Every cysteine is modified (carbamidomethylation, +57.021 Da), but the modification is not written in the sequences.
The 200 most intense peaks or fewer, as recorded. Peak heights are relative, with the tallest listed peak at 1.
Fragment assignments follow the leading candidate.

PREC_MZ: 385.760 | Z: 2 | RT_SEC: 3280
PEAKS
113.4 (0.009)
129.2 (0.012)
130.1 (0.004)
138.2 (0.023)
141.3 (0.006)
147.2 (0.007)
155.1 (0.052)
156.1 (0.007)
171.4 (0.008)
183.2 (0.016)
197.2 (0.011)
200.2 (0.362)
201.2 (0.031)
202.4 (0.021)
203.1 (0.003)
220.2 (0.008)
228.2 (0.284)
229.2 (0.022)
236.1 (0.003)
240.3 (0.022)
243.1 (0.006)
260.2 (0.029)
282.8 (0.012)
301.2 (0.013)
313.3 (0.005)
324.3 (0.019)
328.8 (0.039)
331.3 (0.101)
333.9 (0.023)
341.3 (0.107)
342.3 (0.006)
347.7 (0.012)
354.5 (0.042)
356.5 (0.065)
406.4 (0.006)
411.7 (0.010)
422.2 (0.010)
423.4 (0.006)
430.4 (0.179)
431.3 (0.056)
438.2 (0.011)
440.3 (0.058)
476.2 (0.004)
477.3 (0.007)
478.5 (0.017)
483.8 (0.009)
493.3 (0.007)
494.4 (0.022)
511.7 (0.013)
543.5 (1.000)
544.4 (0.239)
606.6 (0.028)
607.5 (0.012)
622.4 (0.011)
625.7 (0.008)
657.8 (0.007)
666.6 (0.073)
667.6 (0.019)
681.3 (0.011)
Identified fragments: y2 260.2, y3 331.3, y4 430.4, y5 543.5, y6++ 328.8, b2 228.2, b3 341.3, b4 440.3, b5-NH3 494.4, b6-H2O 606.6, a2 200.2, y4 iso1 431.3, y5 iso1 544.4
Leading candidate: NLLVALK, probability 0.99
Mods: none
Theoretical neutral mass: 769.5062 Da
Share of listed intensity explained: 78%
Bonds covered: 5 of 6
Protein's organism: Homo sapiens
Neutral mass: 769.505 Da
Residues the ladder does not order: L6-K7

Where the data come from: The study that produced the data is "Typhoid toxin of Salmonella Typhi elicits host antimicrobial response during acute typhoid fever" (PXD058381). The origin of the sample is Homo sapiens. The sample: material: blood plasma, immunodepleted of 14 abundant proteins. Enzyme: trypsin. The measurements used LTQ Orbitrap Elite as the mass spectrometer and CID for fragmentation. The fragment scans are low resolution (about ±0.5 m/z).